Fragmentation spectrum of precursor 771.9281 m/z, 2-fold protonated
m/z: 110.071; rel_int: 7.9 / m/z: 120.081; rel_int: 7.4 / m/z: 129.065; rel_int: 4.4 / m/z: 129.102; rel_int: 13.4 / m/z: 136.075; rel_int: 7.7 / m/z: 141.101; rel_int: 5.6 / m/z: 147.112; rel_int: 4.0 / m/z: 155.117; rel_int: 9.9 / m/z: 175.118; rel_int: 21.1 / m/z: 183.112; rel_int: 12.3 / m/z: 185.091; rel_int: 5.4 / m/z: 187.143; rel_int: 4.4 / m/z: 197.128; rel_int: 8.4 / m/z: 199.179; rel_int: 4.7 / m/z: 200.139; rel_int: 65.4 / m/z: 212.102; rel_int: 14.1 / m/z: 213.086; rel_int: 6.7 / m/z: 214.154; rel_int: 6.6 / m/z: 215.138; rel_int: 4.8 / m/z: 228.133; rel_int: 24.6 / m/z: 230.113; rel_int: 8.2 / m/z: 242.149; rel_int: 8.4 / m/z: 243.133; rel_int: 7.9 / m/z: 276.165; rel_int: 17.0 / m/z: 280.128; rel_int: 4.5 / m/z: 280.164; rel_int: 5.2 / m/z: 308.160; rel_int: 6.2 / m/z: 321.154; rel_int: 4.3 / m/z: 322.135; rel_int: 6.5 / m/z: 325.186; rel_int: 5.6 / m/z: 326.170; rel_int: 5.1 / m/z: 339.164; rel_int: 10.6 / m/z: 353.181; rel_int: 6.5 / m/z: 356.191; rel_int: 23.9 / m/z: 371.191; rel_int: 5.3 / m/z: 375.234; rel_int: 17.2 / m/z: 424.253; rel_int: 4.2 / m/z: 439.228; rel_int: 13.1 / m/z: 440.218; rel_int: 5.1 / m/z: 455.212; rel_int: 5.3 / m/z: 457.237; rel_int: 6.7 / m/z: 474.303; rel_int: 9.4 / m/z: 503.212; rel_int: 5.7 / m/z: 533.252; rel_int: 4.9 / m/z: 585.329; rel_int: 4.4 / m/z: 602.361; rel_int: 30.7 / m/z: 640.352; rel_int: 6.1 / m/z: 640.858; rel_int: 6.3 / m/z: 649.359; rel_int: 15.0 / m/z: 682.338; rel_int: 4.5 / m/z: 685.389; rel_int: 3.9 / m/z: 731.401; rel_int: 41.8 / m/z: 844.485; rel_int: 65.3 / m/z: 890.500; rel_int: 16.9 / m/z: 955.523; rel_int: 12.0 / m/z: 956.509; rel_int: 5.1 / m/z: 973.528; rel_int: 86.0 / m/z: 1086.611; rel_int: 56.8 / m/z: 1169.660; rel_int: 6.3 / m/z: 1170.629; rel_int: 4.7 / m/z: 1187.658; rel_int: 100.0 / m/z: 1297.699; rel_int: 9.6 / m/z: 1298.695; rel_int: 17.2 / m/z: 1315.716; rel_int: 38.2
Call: NLQTLELEQVVTR (confidence 0.99)
Modifications: none
Precursor error: +0.2 ppm
Protein: Ras GTPase-activating-like protein IQGAP1,Ras GTPase-activating-like protein IQGAP3,Ras GTPase-activating-like protein IQGAP2 (MEDL_30399, A0A8S3S8P5)
Species: Mytilus edulis
Measured neutral mass: 1541.842 Da
Ion assignments:
m/z 175.12: y1
m/z 187.14: int. TL-CO
m/z 197.13: int. TL-H2O
m/z 200.14: a2
m/z 212.10: int. QT-H2O
m/z 214.15: int. LQ-CO
m/z 215.14: int. TL
m/z 228.13: b2
m/z 230.11: int. QT
m/z 242.15: int. LQ
m/z 243.13: int. LE
m/z 276.17: y2
m/z 339.16: b3-NH3
m/z 353.18: int. LEQ-H2O
m/z 356.19: b3
m/z 371.19: int. LEQ
m/z 375.23: y3
m/z 439.23: b4-H2O
m/z 457.24: b4
m/z 474.30: y4
m/z 585.33: y5-NH3
m/z 602.36: y5
m/z 649.36: y11-H2O^2+
m/z 682.34: b6-NH3
m/z 731.40: y6
m/z 844.49: y7
m/z 955.52: y8-H2O
m/z 956.51: y8-NH3
m/z 973.53: y8
m/z 1086.61: y9
m/z 1170.63: y10-NH3
m/z 1187.66: y10
m/z 1297.70: y11-H2O
m/z 1298.70: y11-NH3
m/z 1315.72: y11

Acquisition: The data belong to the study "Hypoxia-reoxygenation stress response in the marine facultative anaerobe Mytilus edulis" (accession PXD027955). Source organism: Mytilus edulis. Sample details: material: digestive gland mitochondria; extract: phosphoprotein enrichment; treatment: normoxic control. Protease used: trypsin. MS instrument: Q Exactive.